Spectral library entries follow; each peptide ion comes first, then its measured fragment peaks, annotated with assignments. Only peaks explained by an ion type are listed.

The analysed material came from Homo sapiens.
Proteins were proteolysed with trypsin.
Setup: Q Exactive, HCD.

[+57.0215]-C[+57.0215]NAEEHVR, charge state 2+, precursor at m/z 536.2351
102.055,29 [imm. E] / 110.071,67 [imm. H] /
112.087,8 [imm. R-NH3] / 158.092,15 [y1-NH3+] /
175.119,100 [y1+] / 190.064,69 [a1+] /
249.099,10 [int. EH-H2O] / 267.109,10 [int. EH] /
274.187,37 [y2+] / 315.075,12 [b2-NH3+] /
332.101,56 [b2+] / 403.138,20 [b3+] /
411.245,46 [y3+] / 522.279,6 [y4-H2O+] /
527.720,5 [parent-NH3++] / 540.288,42 [y4+] /
669.330,59 [y5+] / 740.368,93 [y6+] /
837.380,11 [y7-NH3+] / 854.410,41 [y7+]
Probability: 0.90